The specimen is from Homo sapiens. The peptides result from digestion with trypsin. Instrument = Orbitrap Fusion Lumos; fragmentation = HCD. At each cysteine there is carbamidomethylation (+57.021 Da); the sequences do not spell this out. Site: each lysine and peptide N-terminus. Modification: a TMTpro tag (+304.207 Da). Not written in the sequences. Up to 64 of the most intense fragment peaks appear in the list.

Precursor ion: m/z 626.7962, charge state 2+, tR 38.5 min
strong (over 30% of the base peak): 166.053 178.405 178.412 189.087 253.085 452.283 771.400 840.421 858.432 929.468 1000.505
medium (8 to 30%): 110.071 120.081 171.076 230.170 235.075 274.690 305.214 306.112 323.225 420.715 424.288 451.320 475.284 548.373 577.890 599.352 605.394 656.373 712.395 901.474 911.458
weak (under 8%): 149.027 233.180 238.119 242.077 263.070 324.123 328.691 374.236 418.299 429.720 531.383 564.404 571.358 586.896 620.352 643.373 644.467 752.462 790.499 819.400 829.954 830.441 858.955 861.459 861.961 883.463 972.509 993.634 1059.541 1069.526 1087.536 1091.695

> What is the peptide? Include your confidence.
FFGDSAASM[Oxidation]
Est. probability: 0.99

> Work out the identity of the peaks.
166.05: y1, 253.09: y2, 324.12: y3, 452.28: b1, 599.35: b2, 656.37: b3, 771.40: b4, 858.43: b5, 929.47: b6, 1000.51: b7, 1087.54: b8, 189.09: y2-CH4SO, 235.08: y2-H2O, 306.11: y3-H2O, 840.42: b5-H2O, 911.46: b6-H2O, 1069.53: b8-H2O, 424.29: a1, 571.36: a2, 830.44: a5, 901.47: a6, 972.51: a7, 1059.54: a8, 120.08: imm. F, 305.21: tag ion

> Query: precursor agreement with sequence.
Compared with the calculated m/z (626.7956), the error amounts to +1.0 ppm.